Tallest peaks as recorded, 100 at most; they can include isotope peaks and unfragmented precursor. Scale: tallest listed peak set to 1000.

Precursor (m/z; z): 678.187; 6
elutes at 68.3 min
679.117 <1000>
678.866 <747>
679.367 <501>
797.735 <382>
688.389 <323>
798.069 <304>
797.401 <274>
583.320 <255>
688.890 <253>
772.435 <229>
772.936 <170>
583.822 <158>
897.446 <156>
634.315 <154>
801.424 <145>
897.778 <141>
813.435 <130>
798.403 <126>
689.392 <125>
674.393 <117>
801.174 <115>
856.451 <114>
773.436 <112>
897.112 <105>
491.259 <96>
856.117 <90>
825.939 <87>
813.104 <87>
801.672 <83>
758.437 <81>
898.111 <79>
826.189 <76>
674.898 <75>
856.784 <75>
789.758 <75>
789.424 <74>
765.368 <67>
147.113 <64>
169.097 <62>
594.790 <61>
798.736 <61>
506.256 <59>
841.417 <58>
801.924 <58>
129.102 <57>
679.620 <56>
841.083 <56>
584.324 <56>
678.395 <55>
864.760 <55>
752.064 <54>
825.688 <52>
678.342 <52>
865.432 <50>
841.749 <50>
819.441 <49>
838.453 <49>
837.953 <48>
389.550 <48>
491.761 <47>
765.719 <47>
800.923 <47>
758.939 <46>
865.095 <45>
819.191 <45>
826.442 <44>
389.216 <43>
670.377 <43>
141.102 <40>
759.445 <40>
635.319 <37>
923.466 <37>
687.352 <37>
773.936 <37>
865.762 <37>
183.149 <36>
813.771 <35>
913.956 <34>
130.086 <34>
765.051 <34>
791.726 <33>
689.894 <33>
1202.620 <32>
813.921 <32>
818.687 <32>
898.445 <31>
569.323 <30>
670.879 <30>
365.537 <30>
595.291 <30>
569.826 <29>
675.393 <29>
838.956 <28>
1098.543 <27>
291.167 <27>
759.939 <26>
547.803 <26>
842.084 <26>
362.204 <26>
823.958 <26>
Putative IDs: {"EHRAPRPHLAPLPAMPPPPERRQDDAPLGVMGAGSAGSK": "firm, 99%"}
Monoisotopic mass: 4063.0745 Da | Protein's organism: Trichoplusia ni | Measured neutral mass: 4063.078 Da
Assignments: 129.102 [y1-H2O] | 130.086 [y1-NH3] | 141.102 [int. AP-CO] | 147.113 [y1] | 169.097 [int. AP] | 291.167 [y3] | 362.204 [y4] | 365.537 [b9+++] | 389.216 [b10+++] | 389.550 [b10+++ M+1] | 491.259 [b8++] | 491.761 [b8++ M+1] | 506.256 [y6] | 547.803 [b9++] | 583.320 [b10++] | 583.822 [b10++ M+1] | 584.324 [b10++ M+2] | 634.315 [y8] | 635.319 [y8 M+1] | 688.389 [b12++] | 688.890 [b12++ M+1] | 689.392 [b12++ M+2] | 689.894 [b12++ M+3] | 765.051 [y23+++] | 772.435 [b14++] | 772.936 [b14++ M+1] | 773.436 [b14++ M+2] | 773.936 [b14++ M+3] | 797.401 [y24+++] | 797.735 [y24+++ M+1] | 798.069 [y24+++ M+2] | 798.403 [y24+++ M+3] | 837.953 [b15++] | 838.453 [b15++ M+1] | 838.956 [b15++ M+2] | 841.083 [y25+++] | 841.417 [y25+++ M+1] | 841.749 [y25+++ M+2] | 842.084 [y25+++ M+3] | 864.760 [y26+++] | 865.095 [y26+++ M+1] | 865.432 [y26+++ M+2] | 865.762 [y26+++ M+3] | 897.112 [y27+++] | 897.446 [y27+++ M+1] | 897.778 [y27+++ M+2] | 898.111 [y27+++ M+3] | 1098.543 [y22++] | 1202.620 [y14]

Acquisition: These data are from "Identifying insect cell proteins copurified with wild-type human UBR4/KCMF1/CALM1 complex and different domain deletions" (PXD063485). The sample was prepared from Trichoplusia ni. Digest: trypsin. Measured on Orbitrap Exploris 480 (HCD).